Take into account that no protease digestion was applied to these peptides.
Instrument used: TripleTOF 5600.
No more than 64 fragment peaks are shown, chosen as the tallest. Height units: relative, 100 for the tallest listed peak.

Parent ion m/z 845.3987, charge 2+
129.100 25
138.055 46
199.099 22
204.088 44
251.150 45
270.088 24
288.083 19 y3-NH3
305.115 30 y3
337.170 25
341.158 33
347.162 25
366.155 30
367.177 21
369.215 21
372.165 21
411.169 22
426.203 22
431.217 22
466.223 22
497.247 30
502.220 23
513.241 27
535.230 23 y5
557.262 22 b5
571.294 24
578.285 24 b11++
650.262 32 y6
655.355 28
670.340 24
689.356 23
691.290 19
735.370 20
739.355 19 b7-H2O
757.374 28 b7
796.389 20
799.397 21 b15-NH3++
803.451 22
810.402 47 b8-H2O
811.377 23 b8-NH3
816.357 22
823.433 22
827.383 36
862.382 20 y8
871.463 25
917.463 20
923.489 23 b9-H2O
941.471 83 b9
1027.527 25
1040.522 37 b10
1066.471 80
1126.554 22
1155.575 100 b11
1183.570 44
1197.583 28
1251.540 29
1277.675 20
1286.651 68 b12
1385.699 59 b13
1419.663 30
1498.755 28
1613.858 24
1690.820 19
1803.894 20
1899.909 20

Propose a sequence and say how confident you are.
GKDQQEAALVDMVNDG (prob. 99%)